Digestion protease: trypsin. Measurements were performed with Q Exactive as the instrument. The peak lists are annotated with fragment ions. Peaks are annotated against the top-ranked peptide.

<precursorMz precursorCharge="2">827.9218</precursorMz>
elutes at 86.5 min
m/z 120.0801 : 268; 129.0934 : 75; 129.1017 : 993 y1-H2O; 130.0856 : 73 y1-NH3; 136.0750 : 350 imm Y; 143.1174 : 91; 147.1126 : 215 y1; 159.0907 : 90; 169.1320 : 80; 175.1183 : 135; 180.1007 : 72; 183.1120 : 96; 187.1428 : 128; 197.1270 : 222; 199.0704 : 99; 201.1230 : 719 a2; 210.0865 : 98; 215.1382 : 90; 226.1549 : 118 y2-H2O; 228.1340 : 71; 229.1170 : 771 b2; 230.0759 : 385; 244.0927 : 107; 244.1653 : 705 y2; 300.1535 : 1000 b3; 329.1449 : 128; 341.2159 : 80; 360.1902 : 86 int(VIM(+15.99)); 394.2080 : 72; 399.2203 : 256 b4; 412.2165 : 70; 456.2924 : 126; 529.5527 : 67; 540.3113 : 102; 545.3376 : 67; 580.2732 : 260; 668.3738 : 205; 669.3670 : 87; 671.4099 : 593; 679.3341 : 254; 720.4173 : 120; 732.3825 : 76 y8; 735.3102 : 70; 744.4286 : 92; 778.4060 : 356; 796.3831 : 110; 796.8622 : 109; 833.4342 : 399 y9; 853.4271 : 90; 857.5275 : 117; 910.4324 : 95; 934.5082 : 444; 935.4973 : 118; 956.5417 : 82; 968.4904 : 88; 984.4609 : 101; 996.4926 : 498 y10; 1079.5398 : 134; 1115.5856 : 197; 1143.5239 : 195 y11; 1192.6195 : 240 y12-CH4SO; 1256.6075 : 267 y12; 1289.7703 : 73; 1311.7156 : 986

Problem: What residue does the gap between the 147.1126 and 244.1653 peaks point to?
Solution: The gap is 97.0527, which matches proline (P), residue mass 97.0528.

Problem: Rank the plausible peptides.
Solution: DIAVIM(+15.99)YTSGSTGVPK [confident, 99%]